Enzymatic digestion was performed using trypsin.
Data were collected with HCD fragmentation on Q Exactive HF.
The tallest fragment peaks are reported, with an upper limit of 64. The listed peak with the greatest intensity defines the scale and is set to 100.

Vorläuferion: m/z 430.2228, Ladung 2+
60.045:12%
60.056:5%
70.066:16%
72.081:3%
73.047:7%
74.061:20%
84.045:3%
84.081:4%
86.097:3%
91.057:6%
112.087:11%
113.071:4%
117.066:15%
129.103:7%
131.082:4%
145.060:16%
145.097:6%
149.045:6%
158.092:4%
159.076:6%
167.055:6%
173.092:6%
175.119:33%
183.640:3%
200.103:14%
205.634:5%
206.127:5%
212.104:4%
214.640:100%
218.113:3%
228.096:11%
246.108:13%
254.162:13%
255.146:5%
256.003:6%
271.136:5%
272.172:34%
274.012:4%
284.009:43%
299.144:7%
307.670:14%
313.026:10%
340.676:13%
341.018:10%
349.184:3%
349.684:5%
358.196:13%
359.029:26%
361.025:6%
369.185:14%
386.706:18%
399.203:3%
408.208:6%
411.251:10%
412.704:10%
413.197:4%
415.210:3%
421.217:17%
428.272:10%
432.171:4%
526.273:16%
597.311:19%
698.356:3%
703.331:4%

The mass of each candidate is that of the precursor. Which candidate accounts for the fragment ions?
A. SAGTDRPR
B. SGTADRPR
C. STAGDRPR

Which one? B, SGTADRPR. Number of matched b and y ions: 6 for A, 9 for B and 5 for C.

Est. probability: 0.99
Peak labels:
m/z 175.119: y1
m/z 272.172: y2
m/z 428.272: y3
m/z 307.670: y5²⁺
m/z 358.196: y6²⁺
m/z 386.706: y7²⁺
m/z 145.060: b2
m/z 246.108: b3
m/z 432.171: b5
m/z 158.092: y1-NH3
m/z 254.162: y2-H2O
m/z 255.146: y2-NH3
m/z 526.273: y4-NH3
m/z 597.311: y5-NH3
m/z 698.356: y6-NH3
m/z 349.684: y6-NH3²⁺
m/z 228.096: b3-H2O
m/z 60.045: a1
m/z 117.066: a2
m/z 218.113: a3
m/z 421.217: prec-H2O²⁺
m/z 131.082: internal GT-CO
m/z 145.097: internal TA-CO
m/z 159.076: internal GT
m/z 173.092: internal TA
m/z 369.185: internal DRP
m/z 70.066: immonium P
m/z 74.061: immonium T
m/z 112.087: immonium R-NH3